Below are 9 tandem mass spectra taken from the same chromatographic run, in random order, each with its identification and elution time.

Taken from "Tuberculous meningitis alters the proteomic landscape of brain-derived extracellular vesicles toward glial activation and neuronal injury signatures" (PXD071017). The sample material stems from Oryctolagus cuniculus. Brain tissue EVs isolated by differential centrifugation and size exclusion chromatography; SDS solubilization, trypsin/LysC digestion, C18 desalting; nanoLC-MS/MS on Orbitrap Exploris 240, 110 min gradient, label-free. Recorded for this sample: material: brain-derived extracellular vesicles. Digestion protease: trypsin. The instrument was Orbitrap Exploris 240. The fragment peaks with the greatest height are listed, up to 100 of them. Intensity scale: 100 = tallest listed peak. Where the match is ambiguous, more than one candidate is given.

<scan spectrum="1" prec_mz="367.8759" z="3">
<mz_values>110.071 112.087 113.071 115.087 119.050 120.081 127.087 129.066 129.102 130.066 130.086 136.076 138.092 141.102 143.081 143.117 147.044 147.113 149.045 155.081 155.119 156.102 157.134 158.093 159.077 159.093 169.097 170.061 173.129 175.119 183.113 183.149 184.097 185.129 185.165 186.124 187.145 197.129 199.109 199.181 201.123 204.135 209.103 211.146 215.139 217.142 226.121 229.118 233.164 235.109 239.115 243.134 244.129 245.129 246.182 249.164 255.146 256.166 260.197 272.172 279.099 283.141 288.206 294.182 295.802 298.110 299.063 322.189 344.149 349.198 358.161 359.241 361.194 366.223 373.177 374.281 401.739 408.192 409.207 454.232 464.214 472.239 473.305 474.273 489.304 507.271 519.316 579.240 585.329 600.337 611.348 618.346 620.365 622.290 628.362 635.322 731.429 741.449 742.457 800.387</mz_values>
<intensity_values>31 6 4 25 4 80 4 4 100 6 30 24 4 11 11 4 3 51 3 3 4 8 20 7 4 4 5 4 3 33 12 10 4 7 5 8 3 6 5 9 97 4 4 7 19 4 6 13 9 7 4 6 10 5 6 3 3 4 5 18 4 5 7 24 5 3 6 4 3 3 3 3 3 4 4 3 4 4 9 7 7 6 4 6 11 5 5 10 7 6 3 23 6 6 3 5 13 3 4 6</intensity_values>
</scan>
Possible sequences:
#1 DLAALEDKVK (0.99)
Ion assignments:
y1-H2O	129.102
y1-NH3	130.086
y1	147.113
a2	201.123
b2	229.118
y2	246.182
internal LAA	256.166
internal LED	358.161
y6 2+	366.223
y3	374.281
y7 2+	401.739
internal EDKV	472.239
y4	489.304
y5-H2O	600.337
y5	618.346
y6	731.429
Elution time: 41.2 minutes

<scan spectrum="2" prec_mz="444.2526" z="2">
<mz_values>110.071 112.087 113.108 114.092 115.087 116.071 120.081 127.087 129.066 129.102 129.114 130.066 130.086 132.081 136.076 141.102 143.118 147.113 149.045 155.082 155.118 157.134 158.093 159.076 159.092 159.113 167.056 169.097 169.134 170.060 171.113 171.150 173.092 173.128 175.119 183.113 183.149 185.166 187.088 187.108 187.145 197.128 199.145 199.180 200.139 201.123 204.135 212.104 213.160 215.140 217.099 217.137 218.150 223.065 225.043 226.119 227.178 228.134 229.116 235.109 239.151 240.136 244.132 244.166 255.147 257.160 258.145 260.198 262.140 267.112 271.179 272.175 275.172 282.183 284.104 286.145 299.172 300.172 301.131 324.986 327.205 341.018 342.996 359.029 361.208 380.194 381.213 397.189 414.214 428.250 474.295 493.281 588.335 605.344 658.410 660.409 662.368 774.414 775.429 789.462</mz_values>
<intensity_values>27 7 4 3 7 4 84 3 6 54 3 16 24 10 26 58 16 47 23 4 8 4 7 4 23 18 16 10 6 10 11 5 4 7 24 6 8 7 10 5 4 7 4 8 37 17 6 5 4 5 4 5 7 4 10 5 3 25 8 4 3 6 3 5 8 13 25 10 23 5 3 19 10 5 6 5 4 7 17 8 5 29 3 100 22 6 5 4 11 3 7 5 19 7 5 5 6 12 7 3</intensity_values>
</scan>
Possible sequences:
#1 LWNIVDK (0.99)
Ion assignments:
y1-H2O	129.102
y1-NH3	130.086
y1	147.113
imm. W	159.092
y2-H2O	244.132
y2	262.140
a2	272.175
b2	300.172
y3	361.208
b3-NH3	397.189
b3	414.214
y4	474.295
y5	588.335
y6	774.414
Elution time: 46.7 minutes

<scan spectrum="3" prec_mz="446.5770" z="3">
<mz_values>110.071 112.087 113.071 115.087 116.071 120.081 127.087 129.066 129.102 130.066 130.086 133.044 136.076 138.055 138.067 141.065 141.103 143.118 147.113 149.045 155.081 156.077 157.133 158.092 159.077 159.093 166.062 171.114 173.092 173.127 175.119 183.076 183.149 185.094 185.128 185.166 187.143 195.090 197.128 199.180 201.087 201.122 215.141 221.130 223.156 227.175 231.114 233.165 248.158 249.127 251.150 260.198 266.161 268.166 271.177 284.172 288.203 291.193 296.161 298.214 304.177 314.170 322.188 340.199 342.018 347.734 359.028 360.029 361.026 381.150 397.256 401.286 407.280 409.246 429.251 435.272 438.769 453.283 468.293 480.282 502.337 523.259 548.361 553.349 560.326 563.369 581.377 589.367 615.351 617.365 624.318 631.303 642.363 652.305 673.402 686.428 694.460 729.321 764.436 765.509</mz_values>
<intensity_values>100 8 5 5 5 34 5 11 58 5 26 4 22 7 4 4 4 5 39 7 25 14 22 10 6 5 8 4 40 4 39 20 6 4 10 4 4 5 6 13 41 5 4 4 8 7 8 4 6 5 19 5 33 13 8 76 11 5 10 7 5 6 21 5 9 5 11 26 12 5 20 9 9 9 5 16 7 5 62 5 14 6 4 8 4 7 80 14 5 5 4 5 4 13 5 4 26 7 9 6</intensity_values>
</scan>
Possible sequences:
#1 ASLHGGEPSTIIR (0.99)
Ion assignments:
imm. H	110.071
imm. R-NH3	112.087
b2-H2O	141.065
y1-NH3	158.092
b2	159.077
y1	175.119
y2-NH3	271.177
y2	288.203
y3	401.286
y4	502.337
b6	523.259
y5	589.367
b7	652.305
y6	686.428
Elution time: 30.7 minutes

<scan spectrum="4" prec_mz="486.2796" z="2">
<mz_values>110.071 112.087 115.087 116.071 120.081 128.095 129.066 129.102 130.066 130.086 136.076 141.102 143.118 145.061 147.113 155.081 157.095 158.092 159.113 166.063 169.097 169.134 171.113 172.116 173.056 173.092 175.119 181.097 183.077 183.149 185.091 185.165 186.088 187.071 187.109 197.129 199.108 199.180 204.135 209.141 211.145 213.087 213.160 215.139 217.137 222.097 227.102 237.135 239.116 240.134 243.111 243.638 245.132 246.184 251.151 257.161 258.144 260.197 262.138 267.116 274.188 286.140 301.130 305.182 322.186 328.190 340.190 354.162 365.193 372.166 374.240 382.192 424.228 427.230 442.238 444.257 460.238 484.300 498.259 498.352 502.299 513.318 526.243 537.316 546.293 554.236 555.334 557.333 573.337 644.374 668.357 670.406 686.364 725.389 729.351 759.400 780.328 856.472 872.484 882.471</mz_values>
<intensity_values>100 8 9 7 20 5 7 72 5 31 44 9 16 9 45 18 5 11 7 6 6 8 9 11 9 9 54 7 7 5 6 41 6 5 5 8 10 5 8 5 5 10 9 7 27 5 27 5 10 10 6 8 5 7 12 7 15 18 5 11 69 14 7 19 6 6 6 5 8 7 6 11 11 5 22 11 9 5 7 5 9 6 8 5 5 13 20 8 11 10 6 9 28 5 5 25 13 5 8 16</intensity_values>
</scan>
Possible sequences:
#1 VLDAAGANLK (0.99)
Ion assignments:
y1-H2O	129.102
y1-NH3	130.086
y1	147.113
a2	185.165
b2	213.160
y2	260.197
b3	328.190
y3	374.240
y5	502.299
y6	573.337
y7	644.374
y8	759.400
y9	872.484
Elution time: 31.9 minutes

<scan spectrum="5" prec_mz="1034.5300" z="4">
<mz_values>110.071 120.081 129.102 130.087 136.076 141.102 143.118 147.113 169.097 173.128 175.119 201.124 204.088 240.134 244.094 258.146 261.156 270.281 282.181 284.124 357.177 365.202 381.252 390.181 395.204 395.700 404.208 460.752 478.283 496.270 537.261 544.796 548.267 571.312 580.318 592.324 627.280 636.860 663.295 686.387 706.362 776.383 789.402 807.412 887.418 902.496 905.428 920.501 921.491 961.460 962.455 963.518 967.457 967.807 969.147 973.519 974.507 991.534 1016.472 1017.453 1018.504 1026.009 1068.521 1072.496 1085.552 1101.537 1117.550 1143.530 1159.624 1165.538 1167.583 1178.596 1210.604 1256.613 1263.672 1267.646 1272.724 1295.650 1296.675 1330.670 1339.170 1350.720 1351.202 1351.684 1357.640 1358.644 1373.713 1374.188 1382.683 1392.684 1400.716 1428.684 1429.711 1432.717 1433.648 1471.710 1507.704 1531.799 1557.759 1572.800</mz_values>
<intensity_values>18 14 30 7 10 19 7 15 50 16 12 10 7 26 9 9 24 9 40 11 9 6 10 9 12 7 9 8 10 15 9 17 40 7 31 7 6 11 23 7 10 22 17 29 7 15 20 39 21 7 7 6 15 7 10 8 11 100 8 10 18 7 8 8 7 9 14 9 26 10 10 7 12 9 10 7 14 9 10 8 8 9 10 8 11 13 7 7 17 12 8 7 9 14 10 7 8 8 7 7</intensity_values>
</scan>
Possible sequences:
#1 AVGHINNTIAPALVSSGLSVVEQEKLDNLM[Oxidation]LELDGTENK (0.90)
Ion assignments:
imm. H	110.071
y1-H2O	129.102
y1-NH3	130.087
internal AP-CO	141.102
a2	143.118
y1	147.113
internal AP	169.097
internal LS-CO	173.128
internal LS	201.124
internal APA	240.134
internal EN	244.094
internal EK	258.146
y2	261.156
internal IAP	282.181
internal VEQ	357.177
internal PALV	381.252
b8-H2O 2+	395.204
b8-NH3 2+	395.700
b8 2+	404.208
b9 2+	460.752
b5	478.283
b10 2+	496.270
b11 2+	544.796
y5	548.267
b12-H2O 2+	571.312
b12 2+	580.318
b6	592.324
b13 2+	636.860
y6	663.295
b14 2+	686.387
b7	706.362
y7	776.383
b8-H2O	789.402
b8	807.412
y8-H2O	887.418
b9-H2O	902.496
y8	905.428
b9	920.501
b10-H2O	973.519
b10-NH3	974.507
b10	991.534
y9	1018.504
y19-CH4SO 2+	1085.552
y10-CH4SO	1101.537
y19 2+	1117.550
b12	1159.624
y10	1165.538
y21-CH4SO 2+	1178.596
y21 2+	1210.604
b13	1272.724
y23 2+	1295.650
y24-NH3 2+	1330.670
y24 2+	1339.170
y25-NH3 2+	1374.188
y25 2+	1382.683
y12	1392.684
y13	1507.704
y29 2+	1572.800
Elution time: 67.9 minutes

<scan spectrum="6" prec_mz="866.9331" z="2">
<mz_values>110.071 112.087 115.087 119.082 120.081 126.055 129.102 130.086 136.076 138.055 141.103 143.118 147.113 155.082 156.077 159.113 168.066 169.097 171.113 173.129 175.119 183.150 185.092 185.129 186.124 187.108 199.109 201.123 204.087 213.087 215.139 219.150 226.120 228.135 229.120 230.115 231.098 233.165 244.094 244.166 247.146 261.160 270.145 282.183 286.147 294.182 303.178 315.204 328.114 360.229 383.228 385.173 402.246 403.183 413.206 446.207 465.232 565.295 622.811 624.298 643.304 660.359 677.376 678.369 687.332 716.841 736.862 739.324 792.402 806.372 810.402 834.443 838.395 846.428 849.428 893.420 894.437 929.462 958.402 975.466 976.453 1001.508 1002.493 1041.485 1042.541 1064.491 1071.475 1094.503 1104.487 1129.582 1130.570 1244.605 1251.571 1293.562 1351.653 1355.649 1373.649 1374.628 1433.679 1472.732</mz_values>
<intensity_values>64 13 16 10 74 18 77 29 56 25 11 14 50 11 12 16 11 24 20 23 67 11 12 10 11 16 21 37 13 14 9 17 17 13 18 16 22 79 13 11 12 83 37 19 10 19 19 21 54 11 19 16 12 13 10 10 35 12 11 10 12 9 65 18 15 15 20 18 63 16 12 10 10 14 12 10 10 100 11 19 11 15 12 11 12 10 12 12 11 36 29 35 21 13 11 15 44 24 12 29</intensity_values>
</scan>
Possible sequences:
#1 LFVEDSIHDQFVQR (0.99)
Ion assignments:
imm. H	110.071
imm. R-NH3	112.087
imm. F	120.081
internal SI-CO	173.129
y1	175.119
internal SI	201.123
internal FV-CO	219.150
internal VQ	228.135
internal VE	229.120
a2	233.165
internal DQ	244.094
internal FV	247.146
b2	261.160
y2-NH3	286.147
y2	303.178
b3	360.229
y3	402.246
y7 2+	465.232
y9 2+	565.295
y10 2+	622.811
y5-NH3	660.359
y5	677.376
y11 2+	687.332
y12 2+	736.862
y6	792.402
y13 2+	810.402
y7	929.462
y8	1042.541
y9	1129.582
y10	1244.605
y11-H2O	1355.649
y11	1373.649
y12	1472.732
Elution time: 50.3 minutes

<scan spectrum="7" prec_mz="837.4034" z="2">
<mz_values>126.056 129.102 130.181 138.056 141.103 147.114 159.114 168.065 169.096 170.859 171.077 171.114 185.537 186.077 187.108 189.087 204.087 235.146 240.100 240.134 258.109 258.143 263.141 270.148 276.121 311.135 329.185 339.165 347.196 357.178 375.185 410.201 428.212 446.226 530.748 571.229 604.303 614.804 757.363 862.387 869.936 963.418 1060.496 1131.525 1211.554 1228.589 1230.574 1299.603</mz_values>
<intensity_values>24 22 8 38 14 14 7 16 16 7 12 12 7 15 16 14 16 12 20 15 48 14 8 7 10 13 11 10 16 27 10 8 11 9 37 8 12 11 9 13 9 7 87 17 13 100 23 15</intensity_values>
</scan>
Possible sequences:
#1 STSVAPAPTEENQQSK (0.99)
Ion assignments:
y1-H2O	129.102
internal AP-CO	141.103
y1	147.114
internal SV-CO	159.114
internal AP	169.096
b2-H2O	171.077
internal VA	171.114
internal SV	187.108
b2	189.087
internal APA	240.134
b3-H2O	258.109
internal SVA	258.143
b3	276.121
a4	347.196
b4-H2O	357.178
b4	375.185
b5-H2O	428.212
b5	446.226
y9 2+	530.748
y5	604.303
y11 2+	614.804
y7	862.387
y9	1060.496
y10	1131.525
y11-NH3	1211.554
y11	1228.589
y12	1299.603
Elution time: 24.5 minutes

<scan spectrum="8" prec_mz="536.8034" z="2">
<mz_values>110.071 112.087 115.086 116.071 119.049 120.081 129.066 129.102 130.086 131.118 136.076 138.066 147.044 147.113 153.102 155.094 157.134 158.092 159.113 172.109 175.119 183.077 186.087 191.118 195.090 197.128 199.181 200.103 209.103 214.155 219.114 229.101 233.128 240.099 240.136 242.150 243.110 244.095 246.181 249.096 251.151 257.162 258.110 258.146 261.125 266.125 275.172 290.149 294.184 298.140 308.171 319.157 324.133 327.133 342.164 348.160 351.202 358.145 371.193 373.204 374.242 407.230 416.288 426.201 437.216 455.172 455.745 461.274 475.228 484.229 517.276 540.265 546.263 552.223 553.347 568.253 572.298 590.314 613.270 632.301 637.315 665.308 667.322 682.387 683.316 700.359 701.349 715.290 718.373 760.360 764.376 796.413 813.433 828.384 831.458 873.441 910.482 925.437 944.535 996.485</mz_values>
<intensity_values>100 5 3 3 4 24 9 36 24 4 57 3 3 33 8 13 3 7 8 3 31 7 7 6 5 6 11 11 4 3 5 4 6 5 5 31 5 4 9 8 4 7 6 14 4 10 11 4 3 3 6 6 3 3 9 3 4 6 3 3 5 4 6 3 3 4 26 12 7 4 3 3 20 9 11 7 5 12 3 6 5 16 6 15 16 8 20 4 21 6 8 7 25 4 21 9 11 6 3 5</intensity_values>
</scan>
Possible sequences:
#1 GAIIQESVQK (0.99)
Ion assignments:
b2	129.066
y1-H2O	129.102
y1-NH3	130.086
y1	147.113
a3	214.155
b3	242.150
y2-H2O	257.162
y2-NH3	258.146
y2	275.172
internal IQE	371.193
y3	374.242
y7-H2O 2+	407.230
y4	461.274
y5-H2O	572.298
y5	590.314
y6-H2O	700.359
y6-NH3	701.349
y6	718.373
y7	831.458
y8	944.535
Probably mixed in: YPMEHGIVK (2+), giving y2 246.181, b2 261.125, y4 416.288, y5 553.347, y6 682.387, b6 715.290, y7 813.433, y8 910.482
Elution time: 29.9 minutes

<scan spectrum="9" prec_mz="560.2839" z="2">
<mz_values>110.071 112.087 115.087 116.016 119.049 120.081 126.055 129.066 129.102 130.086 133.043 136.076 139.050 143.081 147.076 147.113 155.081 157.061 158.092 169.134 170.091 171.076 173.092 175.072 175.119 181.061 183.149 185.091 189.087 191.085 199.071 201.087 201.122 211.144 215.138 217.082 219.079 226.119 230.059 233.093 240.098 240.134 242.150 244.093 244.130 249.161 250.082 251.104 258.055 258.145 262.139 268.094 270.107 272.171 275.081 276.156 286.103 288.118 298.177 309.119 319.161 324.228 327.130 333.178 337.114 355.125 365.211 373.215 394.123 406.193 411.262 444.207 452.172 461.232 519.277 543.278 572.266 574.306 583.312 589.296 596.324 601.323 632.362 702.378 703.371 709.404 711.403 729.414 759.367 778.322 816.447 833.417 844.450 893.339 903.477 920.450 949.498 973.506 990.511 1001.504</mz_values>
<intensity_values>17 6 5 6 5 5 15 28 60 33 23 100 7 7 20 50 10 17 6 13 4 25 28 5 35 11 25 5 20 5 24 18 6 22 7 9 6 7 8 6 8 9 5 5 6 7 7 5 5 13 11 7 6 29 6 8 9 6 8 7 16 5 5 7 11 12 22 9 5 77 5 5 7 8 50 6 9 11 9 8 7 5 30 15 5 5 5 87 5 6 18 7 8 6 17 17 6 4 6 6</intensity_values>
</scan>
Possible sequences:
#1 ESSSPLISGDK (0.90)
Ion assignments:
y1-H2O	129.102
y1-NH3	130.086
y1	147.113
a2	189.087
b2-H2O	199.071
b2	217.082
internal ISG-H2O	240.134
y2-H2O	244.130
internal ISG	258.145
y2	262.139
b3-H2O	286.103
internal SPL	298.177
y3	319.161
internal PLI	324.228
y7 2+	365.211
y4	406.193
internal SPLI	411.262
y5	519.277
internal PLISGD	583.312
y6	632.362
y7-H2O	711.403
y7	729.414
y8	816.447
y9	903.477
y10	990.511
Probably mixed in: AESMLQQADK (2+), giving b2 201.087, b3 288.118, y3 333.178, y4 461.232, y5 589.296, y6 702.378, y7 833.417, y8 920.450
Elution time: 28.8 minutes